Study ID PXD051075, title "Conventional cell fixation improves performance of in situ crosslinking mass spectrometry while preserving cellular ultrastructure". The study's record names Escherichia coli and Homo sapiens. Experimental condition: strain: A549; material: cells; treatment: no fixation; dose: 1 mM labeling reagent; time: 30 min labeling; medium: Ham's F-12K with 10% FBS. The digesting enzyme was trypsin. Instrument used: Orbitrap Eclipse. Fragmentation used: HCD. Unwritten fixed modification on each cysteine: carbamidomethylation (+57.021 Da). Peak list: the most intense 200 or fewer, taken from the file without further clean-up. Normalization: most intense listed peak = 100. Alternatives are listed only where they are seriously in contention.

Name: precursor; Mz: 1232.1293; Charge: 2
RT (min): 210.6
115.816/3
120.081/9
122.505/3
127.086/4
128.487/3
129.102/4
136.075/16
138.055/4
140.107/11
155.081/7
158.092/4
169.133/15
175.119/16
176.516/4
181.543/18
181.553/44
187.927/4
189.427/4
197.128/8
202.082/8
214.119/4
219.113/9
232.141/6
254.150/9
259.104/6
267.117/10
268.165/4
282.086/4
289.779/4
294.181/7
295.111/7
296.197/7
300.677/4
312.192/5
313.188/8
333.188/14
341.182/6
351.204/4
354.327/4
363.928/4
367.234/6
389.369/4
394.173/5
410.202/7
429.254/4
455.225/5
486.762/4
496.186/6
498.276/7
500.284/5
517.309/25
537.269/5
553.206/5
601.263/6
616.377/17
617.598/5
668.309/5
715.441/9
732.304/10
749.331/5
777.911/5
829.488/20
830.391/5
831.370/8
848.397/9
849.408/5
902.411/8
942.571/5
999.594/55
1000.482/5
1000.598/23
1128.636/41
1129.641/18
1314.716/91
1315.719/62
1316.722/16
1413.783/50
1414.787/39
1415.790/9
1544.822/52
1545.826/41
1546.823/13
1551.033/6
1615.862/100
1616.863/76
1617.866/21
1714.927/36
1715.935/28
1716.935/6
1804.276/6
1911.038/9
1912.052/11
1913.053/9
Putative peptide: YMNSGPVVAMVWEGLNVVK[Propionyl]TGR
Assignment confidence: high, 90%
Molecular formula: C110H175N29O31S2 | Precursor error: -0.4 ppm | Backbone bonds with an ion: 18 of 21 | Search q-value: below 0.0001 | Neutral mass: 2462.244 Da | Stretches of unproven order: Y1-M2, N3-S4, P6-V7
Ion assignments: 1615.862 -> y(14); 1314.716 -> y(11); 1616.863 -> y(14) iso1; 1315.719 -> y(11) iso1; 999.594 -> y(9); 1544.822 -> y(13); 1413.783 -> y(12); 1128.636 -> y(10); 1545.826 -> y(13) iso1; 1414.787 -> y(12) iso1; 1714.927 -> y(15); 1715.935 -> y(15) iso1; 517.309 -> y(4); 1000.598 -> y(9) iso1; 1617.866 -> y(14) iso2; 829.488 -> y(7); 1129.641 -> y(10) iso1; 616.377 -> y(5); 1316.722 -> y(11) iso2; 136.075 -> Imm-Y; 175.119 -> y(1); 169.133 -> int(PV-CO); 333.188 -> y(3); 1546.823 -> y(13) iso2; 1912.052 -> y(17) iso1; 267.117 -> a(2); 732.304 -> b(7)-NH3; 715.441 -> y(6); 1415.790 -> y(12) iso2; 1911.038 -> y(17); 254.150 -> int(GPV); 1913.053 -> y(17) iso2; 848.397 -> b(8); 831.370 -> b(8)-NH3; 202.082 -> int(NS); 902.411 -> b(9)-NH3; 313.188 -> int(NVV); 197.128 -> int(PV); 296.197 -> int(PVV); 498.276 -> int(PVVAM); 155.081 -> int(GP); 295.111 -> b(2); 232.141 -> y(2); 341.182 -> int(SGPV); 259.104 -> int(NSG); 367.234 -> int(PVVA); 1716.935 -> y(15) iso2; 496.186 -> b(4); 749.331 -> b(7); 942.571 -> y(8); 553.206 -> b(5); 500.284 -> y(4)-NH3; 849.408 -> b(8) iso1; 830.391 -> b(8)-H2O; 214.119 -> int(NV); 127.086 -> int(GP-CO); 158.092 -> y(1)-NH3